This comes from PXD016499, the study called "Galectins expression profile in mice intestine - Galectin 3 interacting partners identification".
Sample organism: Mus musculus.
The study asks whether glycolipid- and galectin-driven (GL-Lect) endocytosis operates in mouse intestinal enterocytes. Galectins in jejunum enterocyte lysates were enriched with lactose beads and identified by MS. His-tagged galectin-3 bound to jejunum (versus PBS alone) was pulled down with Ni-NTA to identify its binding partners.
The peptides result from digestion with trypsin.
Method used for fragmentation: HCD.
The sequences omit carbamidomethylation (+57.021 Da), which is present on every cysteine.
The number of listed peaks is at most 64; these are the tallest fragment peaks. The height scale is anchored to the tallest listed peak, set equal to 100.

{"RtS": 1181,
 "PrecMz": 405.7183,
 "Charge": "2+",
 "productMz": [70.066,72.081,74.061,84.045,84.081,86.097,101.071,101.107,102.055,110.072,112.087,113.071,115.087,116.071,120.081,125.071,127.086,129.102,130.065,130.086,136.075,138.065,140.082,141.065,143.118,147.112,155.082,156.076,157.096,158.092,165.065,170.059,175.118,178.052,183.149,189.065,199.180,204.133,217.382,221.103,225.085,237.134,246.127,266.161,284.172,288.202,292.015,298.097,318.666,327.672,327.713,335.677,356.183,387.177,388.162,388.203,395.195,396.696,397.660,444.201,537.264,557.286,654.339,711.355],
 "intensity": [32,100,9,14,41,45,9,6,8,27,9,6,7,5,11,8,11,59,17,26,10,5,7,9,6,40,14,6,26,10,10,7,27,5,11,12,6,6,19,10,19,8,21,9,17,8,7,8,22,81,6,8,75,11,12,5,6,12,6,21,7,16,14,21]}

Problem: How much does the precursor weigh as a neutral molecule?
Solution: By the relation M = (m/z − 1.00728) × 2, M is 809.422 Da.

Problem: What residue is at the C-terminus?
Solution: Lysine, symbol K.

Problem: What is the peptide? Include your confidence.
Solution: {"VGPLCHK": 0.99}

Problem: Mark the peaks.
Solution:
70.066,imm P
72.081,imm V
84.081,imm K-NH3
86.097,imm L/I
101.107,imm K
110.072,imm H
127.086,internal GP-CO
129.102,a2
130.086,y1-NH3
147.112,y1
155.082,internal GP
157.096,b2
266.161,y2-H2O
284.172,y2
298.097,internal CH
327.672,y5^2
356.183,y6^2
444.201,y3
557.286,y4
654.339,y5
711.355,y6

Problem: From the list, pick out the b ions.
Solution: b2.